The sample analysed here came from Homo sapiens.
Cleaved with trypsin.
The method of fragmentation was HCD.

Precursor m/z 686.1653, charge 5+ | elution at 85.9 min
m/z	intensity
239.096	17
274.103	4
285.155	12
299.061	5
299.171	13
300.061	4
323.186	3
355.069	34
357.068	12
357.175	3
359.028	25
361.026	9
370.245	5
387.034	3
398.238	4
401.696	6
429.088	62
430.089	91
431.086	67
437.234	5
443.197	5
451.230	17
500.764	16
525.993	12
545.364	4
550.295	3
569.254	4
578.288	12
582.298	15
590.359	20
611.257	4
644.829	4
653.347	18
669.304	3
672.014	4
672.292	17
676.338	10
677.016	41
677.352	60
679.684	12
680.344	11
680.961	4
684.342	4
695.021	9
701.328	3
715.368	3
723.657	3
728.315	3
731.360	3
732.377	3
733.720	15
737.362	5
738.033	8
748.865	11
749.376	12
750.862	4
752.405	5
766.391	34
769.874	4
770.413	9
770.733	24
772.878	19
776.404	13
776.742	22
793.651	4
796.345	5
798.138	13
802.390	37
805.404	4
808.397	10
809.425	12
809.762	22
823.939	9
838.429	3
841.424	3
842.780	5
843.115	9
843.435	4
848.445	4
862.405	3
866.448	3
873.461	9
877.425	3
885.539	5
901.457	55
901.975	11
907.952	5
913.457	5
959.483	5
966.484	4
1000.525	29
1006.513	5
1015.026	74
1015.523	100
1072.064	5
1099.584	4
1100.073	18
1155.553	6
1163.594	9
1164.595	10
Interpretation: MLRDQSAVVVQGLPEGVAFKHPENYDLATLK picked at isotope +1 [fairly confident]
Explained intensity: 46%
Cleavages seen: 13 of 30
Protein match: General transcription factor II-I (GTF2I, P78347)
Protein's organism: Homo sapiens
Peaks accounted for:
* 285.16 = internal VQG
* 299.17 = internal QGL
* 357.18 = b6-H2O(2+)
* 398.24 = internal VQGL
* 401.70 = b7(2+)
* 451.23 = b8(2+)
* 500.76 = b9(2+)
* 545.36 = y5
* 550.30 = b10(2+)
* 582.30 = y10(2+)
* 677.02 = y18(3+)
* 677.35 = y18(3+) iso1
* 731.36 = b6
* 733.72 = y20(3+)
* 776.40 = y21(3+)
* 776.74 = y21(3+) iso1
* 802.39 = b7
* 809.43 = y22(3+)
* 809.76 = y22(3+) iso1
* 823.94 = y14(2+)
* 873.46 = y15(2+)
* 901.46 = b8
* 901.98 = y16(2+)
* 966.48 = y17(2+)
* 1000.53 = b9
* 1006.51 = y18-NH3(2+)
* 1015.03 = y18(2+)
* 1015.52 = y18(2+) iso1
* 1099.58 = b10
* 1100.07 = y20(2+)
* 1163.59 = y10
* 1164.60 = y10 iso1